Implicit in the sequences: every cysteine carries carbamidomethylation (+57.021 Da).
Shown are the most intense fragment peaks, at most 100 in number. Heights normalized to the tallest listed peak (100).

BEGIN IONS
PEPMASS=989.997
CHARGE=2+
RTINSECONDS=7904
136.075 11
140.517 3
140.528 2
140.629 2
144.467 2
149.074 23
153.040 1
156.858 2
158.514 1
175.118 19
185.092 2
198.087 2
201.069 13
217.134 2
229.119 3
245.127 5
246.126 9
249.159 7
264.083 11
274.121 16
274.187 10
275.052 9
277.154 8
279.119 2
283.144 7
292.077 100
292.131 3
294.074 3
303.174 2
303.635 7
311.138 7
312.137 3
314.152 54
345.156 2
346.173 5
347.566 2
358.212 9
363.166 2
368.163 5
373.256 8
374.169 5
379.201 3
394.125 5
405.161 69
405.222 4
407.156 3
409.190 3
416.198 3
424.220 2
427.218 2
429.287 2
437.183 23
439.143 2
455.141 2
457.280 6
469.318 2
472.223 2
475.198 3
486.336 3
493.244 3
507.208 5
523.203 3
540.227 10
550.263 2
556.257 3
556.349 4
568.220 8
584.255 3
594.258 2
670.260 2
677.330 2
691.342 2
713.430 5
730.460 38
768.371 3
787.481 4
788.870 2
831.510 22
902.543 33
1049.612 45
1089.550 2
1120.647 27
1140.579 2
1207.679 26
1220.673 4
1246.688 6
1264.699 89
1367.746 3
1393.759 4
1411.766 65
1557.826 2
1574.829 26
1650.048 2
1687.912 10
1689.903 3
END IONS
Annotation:
| m/z | ion |
|---|---|
| 175.118 | y1 +R |
| 274.187 | y2 +V |
| 373.256 | y3 +V |
| 486.336 | y4 +L |
| 730.460 | y6 +PF |
| 831.510 | y7 +T |
| 902.543 | y8 +A |
| 1049.612 | y9 +F |
| 1120.647 | y10 +A |
| 1207.679 | y11 +S |
| 1264.699 | y12 +G |
| 1411.766 | y13 +F |
| 1574.829 | y14 +Y |
| 1687.912 | y15 +L |
| 292.077 | b2 +MC |
| 405.161 | b3 +L |
| 568.220 | b4 +Y |
| 713.430 | y6-17 |
| 1246.688 | y12-18 |
| 1393.759 | y13-18 |
| 264.083 | a2 |
| 540.227 | a4 |
| 217.134 | PF-28 internal |
| 245.127 | PF internal |
| 246.126 | CL-28 internal |
| 249.159 | LY-28 internal |
| 274.121 | CL internal |
| 277.154 | LY internal |
| 283.144 | YF-28 internal |
| 311.138 | YF internal |
| 346.173 | TPF internal |
| 358.212 | PFL internal |
| 363.166 | FGSA internal |
| 424.220 | LYF internal |
| 437.183 | CLY internal |
| 457.280 | PFLV internal |
| 556.349 | PFLVV internal |
| 584.255 | CLYF internal |
| 136.075 | immonium Y |
Assignment: MCLYFGSAFATPFLVVR [firm, 99%]
Matched intensity: 76%; Backbone bonds with an ion: 14 of 16; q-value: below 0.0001; Protein: Cytochrome c oxidase subunit 7C, mitochondrial (COX7C, P15954); Residues: 41-57; Organism: Homo sapiens; Observed mass: 1977.979 Da

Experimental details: Species in the dataset: Caenorhabditis elegans and Homo sapiens. The digest was prepared with trypsin. Acquired on Q Exactive HF with HCD.